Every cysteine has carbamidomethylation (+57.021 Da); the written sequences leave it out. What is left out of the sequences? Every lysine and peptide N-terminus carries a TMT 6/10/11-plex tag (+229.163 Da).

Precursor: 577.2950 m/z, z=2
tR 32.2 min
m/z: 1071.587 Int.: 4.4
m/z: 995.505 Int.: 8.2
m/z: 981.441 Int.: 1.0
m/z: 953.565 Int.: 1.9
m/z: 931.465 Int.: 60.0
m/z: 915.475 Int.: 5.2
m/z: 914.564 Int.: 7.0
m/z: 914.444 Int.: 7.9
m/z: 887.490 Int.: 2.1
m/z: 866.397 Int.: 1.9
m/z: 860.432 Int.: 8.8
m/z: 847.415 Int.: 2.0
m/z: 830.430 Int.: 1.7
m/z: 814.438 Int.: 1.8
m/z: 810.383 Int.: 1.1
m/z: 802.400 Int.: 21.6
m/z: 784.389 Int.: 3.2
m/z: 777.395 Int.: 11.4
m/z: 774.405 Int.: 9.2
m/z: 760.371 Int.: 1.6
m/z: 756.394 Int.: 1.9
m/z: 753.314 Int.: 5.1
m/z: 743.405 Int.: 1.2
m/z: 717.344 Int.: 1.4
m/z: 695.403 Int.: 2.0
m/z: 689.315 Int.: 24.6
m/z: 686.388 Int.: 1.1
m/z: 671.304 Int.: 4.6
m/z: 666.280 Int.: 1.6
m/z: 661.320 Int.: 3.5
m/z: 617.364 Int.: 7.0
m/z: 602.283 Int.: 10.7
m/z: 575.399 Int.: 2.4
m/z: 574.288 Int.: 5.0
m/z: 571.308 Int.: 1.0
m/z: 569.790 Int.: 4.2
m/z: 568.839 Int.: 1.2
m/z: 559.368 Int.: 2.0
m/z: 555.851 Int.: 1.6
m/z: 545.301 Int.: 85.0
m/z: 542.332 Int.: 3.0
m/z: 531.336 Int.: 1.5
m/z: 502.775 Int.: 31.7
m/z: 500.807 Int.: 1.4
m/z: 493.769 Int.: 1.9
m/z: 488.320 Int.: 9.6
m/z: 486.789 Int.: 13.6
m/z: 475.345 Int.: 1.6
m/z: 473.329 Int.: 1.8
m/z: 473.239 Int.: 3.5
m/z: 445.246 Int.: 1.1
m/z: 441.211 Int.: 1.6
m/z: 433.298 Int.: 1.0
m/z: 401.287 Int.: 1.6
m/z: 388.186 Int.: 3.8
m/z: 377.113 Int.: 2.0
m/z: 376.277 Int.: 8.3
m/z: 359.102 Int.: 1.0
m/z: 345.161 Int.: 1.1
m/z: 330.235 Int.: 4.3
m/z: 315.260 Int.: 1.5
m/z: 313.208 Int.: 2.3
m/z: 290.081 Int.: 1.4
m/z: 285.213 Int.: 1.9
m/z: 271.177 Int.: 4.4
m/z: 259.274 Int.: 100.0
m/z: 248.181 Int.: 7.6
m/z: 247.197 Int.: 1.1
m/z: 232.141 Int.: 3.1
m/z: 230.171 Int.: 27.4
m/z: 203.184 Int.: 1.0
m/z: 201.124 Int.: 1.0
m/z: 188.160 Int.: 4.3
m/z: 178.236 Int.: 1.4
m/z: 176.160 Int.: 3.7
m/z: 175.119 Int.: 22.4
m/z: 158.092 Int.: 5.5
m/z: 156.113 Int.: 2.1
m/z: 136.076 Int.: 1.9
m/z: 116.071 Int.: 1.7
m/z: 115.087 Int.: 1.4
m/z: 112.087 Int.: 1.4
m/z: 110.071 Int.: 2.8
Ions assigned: 112.09 [immonium R-NH3] | 158.09 [y1-NH3] | 175.12 [y1] | 230.17 [intact tag] | 271.18 [y2-NH3] | 401.29 [y3] | 473.24 [b2-CH4SO] | 488.32 [y4] | 545.30 [parent-CH4SO(2+)] | 602.28 [b3-CH4SO] | 617.36 [y5] | 666.28 [b3] | 689.32 [b4-CH4SO] | 753.31 [b4] | 760.37 [y6-NH3] | 777.40 [y6] | 802.40 [b5-CH4SO] | 866.40 [b5]
Hits:
#1 M[Oxidation]CESLLR - 90%
Mods: oxidation on M1
Elemental formula: C44[13C]4H85N12[15N]O15S2
Intensity explained: 39%
Source protein: Probable NADH-dependent butanol dehydrogenase 1 (yugJ, O05239)
Species: Bacillus subtilis
Neutral mass: 1152.575 Da
Order taken from the database: none

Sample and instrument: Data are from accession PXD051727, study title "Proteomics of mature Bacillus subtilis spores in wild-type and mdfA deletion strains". Species: Bacillus subtilis PY79. Digestion was done with trypsin. The peptides were measured on Orbitrap Fusion.